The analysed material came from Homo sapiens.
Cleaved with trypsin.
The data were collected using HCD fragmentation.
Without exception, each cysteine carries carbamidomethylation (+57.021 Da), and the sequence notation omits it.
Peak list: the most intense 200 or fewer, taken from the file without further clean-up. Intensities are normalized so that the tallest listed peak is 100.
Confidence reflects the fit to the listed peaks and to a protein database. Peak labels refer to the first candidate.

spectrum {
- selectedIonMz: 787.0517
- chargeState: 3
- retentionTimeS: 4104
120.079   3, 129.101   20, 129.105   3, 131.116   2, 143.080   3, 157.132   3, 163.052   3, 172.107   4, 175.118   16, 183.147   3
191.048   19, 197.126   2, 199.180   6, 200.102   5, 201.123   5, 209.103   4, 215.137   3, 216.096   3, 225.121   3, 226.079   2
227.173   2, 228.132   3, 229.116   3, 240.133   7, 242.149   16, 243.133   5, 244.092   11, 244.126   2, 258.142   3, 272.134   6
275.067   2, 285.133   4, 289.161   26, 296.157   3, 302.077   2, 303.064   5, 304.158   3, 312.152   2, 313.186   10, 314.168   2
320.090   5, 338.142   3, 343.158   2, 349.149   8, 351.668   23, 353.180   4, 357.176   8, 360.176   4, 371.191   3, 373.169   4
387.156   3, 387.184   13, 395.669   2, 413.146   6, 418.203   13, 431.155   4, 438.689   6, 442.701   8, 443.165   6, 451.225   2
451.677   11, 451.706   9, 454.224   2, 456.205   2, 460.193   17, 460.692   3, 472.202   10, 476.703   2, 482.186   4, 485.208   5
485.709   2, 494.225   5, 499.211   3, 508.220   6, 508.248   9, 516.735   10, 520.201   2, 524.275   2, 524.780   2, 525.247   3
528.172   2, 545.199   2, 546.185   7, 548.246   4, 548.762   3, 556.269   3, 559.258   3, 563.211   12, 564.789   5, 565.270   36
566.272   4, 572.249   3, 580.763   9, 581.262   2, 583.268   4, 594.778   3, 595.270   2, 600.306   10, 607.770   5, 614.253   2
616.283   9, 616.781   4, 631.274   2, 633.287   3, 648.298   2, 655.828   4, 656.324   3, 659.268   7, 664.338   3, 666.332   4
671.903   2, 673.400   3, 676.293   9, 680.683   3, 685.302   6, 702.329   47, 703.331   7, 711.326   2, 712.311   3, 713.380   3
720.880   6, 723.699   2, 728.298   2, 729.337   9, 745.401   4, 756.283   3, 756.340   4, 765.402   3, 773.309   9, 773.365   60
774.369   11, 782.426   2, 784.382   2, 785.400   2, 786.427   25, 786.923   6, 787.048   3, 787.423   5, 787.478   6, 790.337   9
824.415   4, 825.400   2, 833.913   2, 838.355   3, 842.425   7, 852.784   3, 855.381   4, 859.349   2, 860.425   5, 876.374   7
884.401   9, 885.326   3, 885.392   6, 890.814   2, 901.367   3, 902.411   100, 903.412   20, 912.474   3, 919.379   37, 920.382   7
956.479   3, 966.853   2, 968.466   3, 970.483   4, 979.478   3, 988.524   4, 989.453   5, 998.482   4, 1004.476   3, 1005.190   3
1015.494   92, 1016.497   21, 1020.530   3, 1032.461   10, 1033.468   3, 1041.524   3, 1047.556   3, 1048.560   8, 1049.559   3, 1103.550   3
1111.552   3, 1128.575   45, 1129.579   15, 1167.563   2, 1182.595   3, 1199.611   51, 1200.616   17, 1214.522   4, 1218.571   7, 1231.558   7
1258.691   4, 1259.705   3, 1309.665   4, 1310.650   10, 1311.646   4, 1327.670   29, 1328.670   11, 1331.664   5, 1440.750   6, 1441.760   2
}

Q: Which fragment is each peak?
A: 175.118 is y(1) +R, 289.161 is y(2) +N, 418.203 is y(3) +E, 565.270 is y(4) +F, 702.329 is y(5) +H, 351.668 is y(5)++, 773.365 is y(6) +A, 387.184 is y(6)++, 902.411 is y(7) +E, 451.706 is y(7)++, 1015.494 is y(8) +I, 508.248 is y(8)++, 1128.575 is y(9) +L, 564.789 is y(9)++, 1199.611 is y(10) +A, 600.306 is y(10)++, 1327.670 is y(11) +Q, 664.338 is y(11)++, 1440.750 is y(12) +L, 720.880 is y(12)++, 785.400 is y(13)++ +E, 842.425 is y(14)++ +N, 956.479 is y(16)++ +DL, 1020.530 is y(17)++ +K, 680.683 is y(17)+++, 723.699 is y(18)+++ +E, 191.048 is b(1) +[Carbamyl]-M[Oxidation], 320.090 is b(2) +E, 563.211 is b(4) +KD, 676.293 is b(5) +L, 790.337 is b(6) +N, 395.669 is b(6)++, 919.379 is b(7) +E, 460.193 is b(7)++, 1032.461 is b(8) +L, 516.735 is b(8)++, 580.763 is b(9)++ +Q, 1231.558 is b(10) +A, 616.283 is b(10)++, 272.134 is y(2)-NH3, 548.246 is y(4)-NH3, 685.302 is y(5)-NH3, 343.158 is y(5)-NH3++, 756.340 is y(6)-NH3, 884.401 is y(7)-H2O, 442.701 is y(7)-H2O++, 1111.552 is y(9)-NH3, 1182.595 is y(10)-NH3, 1309.665 is y(11)-H2O, 1310.650 is y(11)-NH3, 655.828 is y(11)-NH3++, 833.913 is y(14)-NH3++, 302.077 is b(2)-H2O, 431.155 is b(3)-NH3, 499.211 is b(4)-CH4SO, 545.199 is b(4)-H2O, 546.185 is b(4)-NH3, 659.268 is b(5)-NH3, 773.309 is b(6)-NH3, 387.156 is b(6)-NH3++, 855.381 is b(7)-CH4SO, 901.367 is b(7)-H2O, 451.677 is b(7)-NH3++, 968.466 is b(8)-CH4SO, 508.220 is b(8)-NH3++, 572.249 is b(9)-NH3++, 1167.563 is b(10)-CH4SO, 1214.522 is b(10)-NH3, 607.770 is b(10)-NH3++, 163.052 is a(1), 648.298 is a(5), 787.048 is p+++, 172.107 is internal-QA-CO, 199.180 is internal-LI-CO, 200.102 is internal-QA, 201.123 is internal-DL-CO, 209.103 is internal-AH, 215.137 is internal-EL-CO, 216.096 is internal-NE-CO, 225.121 is internal-EL-H2O, 226.079 is internal-NE-H2O, 227.173 is internal-LI, 228.132 is internal-LN, 229.116 is internal-DL, 240.133 is internal-EK-H2O, 242.149 is internal-LQ, 243.133 is internal-EL, 244.092 is internal-NE, 244.126 is internal-KD, 258.142 is internal-EK, 285.133 is internal-HF, 296.157 is internal-IEA-H2O, 313.186 is internal-LQA, 314.168 is internal-IEA, 338.142 is internal-EAH, 353.180 is internal-ELQ-H2O, 357.176 is internal-LNE, 371.191 is internal-ELQ, 373.169 is internal-EKD, 451.225 is internal-IEAH, 472.202 is internal-DLNE, 120.079 is imm(F), 460.692 is b(7)++ 13C, 566.272 is y(4) 13C, 581.262 is b(9)++ 13C, 616.781 is b(10)++ 13C, 656.324 is y(11)-NH3++ 13C, 703.331 is y(5) 13C, 774.369 is y(6) 13C, 903.412 is y(7) 13C, 920.382 is b(7) 13C, 1016.497 is y(8) 13C, 1033.468 is b(8) 13C, 1129.579 is y(9) 13C, 1200.616 is y(10) 13C, 1311.646 is y(11)-NH3 13C, 1328.670 is y(11) 13C, 1441.760 is y(12) 13C

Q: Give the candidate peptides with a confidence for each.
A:
1. [Carbamyl]-M[Oxidation]EKDLNELQALIEAHFENR - 99%